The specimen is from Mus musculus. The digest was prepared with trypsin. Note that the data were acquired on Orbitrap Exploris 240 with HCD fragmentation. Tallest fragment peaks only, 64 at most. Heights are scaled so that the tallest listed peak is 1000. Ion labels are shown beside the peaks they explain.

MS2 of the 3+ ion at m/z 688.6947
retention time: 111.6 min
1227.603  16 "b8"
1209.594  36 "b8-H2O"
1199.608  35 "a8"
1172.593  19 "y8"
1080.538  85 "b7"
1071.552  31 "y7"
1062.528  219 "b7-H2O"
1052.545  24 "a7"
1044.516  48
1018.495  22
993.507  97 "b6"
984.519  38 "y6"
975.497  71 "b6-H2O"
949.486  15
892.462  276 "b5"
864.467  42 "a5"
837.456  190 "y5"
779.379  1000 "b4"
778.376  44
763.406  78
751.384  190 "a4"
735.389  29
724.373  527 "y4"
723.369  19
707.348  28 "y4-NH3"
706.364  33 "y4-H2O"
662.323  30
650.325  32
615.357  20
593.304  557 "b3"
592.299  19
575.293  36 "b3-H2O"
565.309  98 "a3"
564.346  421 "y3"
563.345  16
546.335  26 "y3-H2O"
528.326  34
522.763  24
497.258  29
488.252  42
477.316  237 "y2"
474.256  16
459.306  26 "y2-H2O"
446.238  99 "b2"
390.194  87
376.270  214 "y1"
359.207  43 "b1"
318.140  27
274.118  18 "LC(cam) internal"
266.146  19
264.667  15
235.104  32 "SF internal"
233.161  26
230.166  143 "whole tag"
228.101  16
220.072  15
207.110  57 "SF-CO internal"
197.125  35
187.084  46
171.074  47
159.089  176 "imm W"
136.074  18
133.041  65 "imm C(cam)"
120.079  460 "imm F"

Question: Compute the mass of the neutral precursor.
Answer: 2063.062 Da, found by subtracting 1.00728 from the m/z and multiplying the difference by 3.

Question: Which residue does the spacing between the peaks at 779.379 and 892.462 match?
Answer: The gap is 113.083, which matches leucine or isoleucine (L/I), residue mass 113.084.

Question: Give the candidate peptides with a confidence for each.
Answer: (tmt)-ESFWITSFLC(cam)STK(tmt) [0.99]

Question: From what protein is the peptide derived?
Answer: Dedicator of cytokinesis protein 4 (Dock4, P59764), residues 565 to 577.

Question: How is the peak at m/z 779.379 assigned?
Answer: The peak at m/z 779.379 is b4: the first 4 residues (ESFW), charge 1+.